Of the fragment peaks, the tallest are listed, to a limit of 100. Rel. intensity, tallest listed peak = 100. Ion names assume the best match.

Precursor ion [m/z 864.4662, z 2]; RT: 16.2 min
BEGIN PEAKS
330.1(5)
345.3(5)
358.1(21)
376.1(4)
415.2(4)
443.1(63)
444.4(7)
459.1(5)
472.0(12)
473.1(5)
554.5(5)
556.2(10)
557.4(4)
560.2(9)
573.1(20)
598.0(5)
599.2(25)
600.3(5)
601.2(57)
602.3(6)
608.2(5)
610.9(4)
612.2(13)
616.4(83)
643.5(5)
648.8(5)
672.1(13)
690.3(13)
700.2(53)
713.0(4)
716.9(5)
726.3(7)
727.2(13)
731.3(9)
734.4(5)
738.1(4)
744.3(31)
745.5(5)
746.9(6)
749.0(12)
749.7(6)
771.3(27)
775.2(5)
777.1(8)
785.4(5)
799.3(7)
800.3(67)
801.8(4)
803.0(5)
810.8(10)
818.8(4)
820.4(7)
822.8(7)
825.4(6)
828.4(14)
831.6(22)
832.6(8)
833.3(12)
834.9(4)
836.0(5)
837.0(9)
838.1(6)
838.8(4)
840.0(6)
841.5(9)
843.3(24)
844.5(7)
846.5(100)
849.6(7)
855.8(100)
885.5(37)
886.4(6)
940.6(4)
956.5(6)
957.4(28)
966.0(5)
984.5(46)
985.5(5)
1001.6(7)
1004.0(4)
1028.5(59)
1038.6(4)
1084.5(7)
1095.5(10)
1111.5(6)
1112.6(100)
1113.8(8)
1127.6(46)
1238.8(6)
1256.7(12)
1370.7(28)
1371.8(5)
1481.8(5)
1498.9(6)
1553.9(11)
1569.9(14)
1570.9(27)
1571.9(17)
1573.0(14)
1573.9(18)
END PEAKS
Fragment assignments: 345.3 [y(2) +K[Acetyl]R], 616.4 [y(5) +PSS], 744.3 [y(6) +Q], 843.3 [y(7) +V], 957.4 [y(8) +N], 1028.5 [y(9) +A], 1127.6 [y(10) +V], 1256.7 [y(11) +E], 1370.7 [y(12) +N], 358.1 [b(1) +[TMT6plex]-Q], 472.0 [b(2) +N], 601.2 [b(3) +E], 700.2 [b(4) +V], 771.3 [b(5) +A], 885.5 [b(6) +N], 984.5 [b(7) +V], 1112.6 [b(8) +Q], 1553.9 [b(12)], 415.2 [y(3)-NH3], 599.2 [y(5)-NH3], 726.3 [y(6)-H2O], 825.4 [y(7)-H2O], 1095.5 [b(8)-NH3], 330.1 [a(1)], 573.1 [a(3)], 956.5 [a(7)], 1084.5 [a(8)], 855.8 [prec-H2O++], 600.3 [y(5)-NH3 iso1], 602.3 [b(3) iso1], 844.5 [y(7) iso1], 886.4 [b(6) iso1], 985.5 [b(7) iso1], 1371.8 [y(12) iso1]
Top candidate: [TMT6plex]-QNEVANVQPSSK[Acetyl]R - almost certain, 99%
Molecular formula: C69[13C]4H123N22[15N]O25; Error: +0.8 ppm; Matched intensity: 55%; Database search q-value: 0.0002; Source protein: PAX-interacting protein 1 (PAXIP1, Q6ZW49); Residues: 836-848; Protein's organism: Homo sapiens; Order taken from the database: P9-S11

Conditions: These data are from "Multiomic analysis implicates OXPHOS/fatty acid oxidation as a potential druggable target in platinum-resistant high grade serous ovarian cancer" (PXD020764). The biological source of the sample is Homo sapiens. Paired high grade serous ovarian cancer cell lines taken from three patients before and after acquiring platinum resistance were treated with carboplatin (8 and 24 hours) or vehicle, in biological triplicate, and profiled by multiomics to find pathways linked to resistance. These runs are the acetylome of the cell lines, multiplexed as six TMT-10plex groups, each with a pooled bridge channel. Sample details: material: cells; health: high grade serous ovarian cancer; extract: acetyl-lysine peptide enrichment (acetylome); multiplexed conditions: cell line pairs (platinum-sensitive and resistant), carboplatin 8 h, 24 h or vehicle, plus bridge channel. Protease: trypsin. Peptides were fragmented with CID and the spectra were recorded on Orbitrap Fusion. The fragment scans are low resolution (about ±0.5 m/z).